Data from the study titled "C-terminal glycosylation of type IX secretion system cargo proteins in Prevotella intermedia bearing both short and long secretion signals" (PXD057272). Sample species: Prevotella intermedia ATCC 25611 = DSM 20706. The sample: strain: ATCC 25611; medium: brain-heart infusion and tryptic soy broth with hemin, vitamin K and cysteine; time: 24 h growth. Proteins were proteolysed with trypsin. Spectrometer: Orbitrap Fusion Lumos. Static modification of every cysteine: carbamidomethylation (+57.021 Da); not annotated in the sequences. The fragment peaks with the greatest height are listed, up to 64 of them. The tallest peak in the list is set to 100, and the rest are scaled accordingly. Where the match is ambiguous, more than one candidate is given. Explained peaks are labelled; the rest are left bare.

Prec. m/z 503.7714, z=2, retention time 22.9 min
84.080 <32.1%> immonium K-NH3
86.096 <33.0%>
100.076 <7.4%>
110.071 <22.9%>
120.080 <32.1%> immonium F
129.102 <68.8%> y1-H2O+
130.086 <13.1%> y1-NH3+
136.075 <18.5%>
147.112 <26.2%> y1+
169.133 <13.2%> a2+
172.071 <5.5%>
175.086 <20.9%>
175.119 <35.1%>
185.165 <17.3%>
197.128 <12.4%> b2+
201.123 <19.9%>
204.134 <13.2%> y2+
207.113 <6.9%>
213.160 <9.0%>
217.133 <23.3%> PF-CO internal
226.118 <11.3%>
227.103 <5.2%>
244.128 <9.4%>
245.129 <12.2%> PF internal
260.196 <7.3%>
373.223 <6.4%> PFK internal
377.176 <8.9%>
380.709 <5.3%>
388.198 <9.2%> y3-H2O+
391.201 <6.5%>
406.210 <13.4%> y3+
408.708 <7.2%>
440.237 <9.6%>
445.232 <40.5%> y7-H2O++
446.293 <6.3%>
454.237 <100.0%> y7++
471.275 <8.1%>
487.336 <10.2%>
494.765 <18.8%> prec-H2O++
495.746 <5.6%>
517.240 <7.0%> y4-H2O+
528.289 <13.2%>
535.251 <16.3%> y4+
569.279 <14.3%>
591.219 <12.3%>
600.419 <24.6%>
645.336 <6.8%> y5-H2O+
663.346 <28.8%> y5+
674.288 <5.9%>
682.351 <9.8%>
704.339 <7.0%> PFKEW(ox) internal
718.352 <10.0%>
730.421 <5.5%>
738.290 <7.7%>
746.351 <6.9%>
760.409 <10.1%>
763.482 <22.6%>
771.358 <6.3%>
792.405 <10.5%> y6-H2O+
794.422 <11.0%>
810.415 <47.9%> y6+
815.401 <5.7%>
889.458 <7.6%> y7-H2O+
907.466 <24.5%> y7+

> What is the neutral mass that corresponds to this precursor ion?
1005.528 Da, obtained as 2 × (m/z − 1.00728).

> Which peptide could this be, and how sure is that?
{"VPFKEW(ox)GK": "probable, 90%"}

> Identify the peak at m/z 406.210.
At m/z 406.210: y3+, corresponding to the last 3 residues (WGK), charge 1+.

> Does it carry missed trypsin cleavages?
1 in total, after K4.

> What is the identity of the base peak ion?
The annotation at m/z 454.237 is y7++, which stands for the last 7 residues (PFKEWGK), charge 2+.

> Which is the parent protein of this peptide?
Putative peptidyl-prolyl cis-trans isomerase (PIOMA14_I_1800, A0A0S3ULB6), residues 364 to 371 (other genes whose proteins hold it: 11).